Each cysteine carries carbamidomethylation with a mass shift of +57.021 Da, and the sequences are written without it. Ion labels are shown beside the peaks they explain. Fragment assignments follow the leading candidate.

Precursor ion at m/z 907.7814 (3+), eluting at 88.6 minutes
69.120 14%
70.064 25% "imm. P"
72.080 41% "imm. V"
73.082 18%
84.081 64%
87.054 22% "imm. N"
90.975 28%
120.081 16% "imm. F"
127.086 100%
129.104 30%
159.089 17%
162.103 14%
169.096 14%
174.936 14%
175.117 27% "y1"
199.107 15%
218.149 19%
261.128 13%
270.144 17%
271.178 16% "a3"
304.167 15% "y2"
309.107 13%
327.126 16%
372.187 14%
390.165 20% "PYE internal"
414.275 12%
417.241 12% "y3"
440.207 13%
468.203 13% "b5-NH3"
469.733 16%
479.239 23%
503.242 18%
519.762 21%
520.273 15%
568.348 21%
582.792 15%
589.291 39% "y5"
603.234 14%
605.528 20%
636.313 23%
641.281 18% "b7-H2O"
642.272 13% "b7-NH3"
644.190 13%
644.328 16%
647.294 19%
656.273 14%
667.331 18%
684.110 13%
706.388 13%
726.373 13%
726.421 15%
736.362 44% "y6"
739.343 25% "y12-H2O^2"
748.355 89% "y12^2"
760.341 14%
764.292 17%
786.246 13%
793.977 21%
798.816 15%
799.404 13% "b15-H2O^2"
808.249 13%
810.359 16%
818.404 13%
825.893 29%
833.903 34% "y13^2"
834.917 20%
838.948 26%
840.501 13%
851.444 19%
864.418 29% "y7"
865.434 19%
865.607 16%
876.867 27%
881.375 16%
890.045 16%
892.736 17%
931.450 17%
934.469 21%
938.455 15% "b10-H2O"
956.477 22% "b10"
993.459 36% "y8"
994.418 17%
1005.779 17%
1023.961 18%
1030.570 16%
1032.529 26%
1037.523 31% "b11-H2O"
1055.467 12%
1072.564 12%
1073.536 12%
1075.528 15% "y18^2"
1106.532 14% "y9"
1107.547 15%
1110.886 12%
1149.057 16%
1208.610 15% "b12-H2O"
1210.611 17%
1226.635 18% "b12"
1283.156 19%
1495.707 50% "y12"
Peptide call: IANGESSPVTVK(carb)PYELEQFGDLER, high, 90%
PTMs: carbamylation on K12 | Chemical formula: C119H185N31O42 | Intensity explained: 35% | Backbone bonds with an ion: 12 of 23 | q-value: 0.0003 | Observed mass: 2720.322 Da | Order taken from the database: I1-S6, S7-T10, P13-E15, G20-D21

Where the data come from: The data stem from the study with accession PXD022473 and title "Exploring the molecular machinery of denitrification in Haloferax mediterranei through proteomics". Species: Haloferax mediterranei ATCC 33500. Recorded for this sample: strain: R-4 (ATCC 33500); material: membrane fraction (detergent micelles); genotype: wild type; treatment: anaerobic with 50 mM nitrate (denitrifying); time: 6 days anaerobic incubation; medium: 20% salt water with 0.5% yeast extract; extract: Triton X-100 solubilised membrane proteins; method: reversed-phase peptide LC, positive ESI QTOF, Auto MS/MS. The protein sample was treated with trypsin for digestion. Which fragmentation method? CID.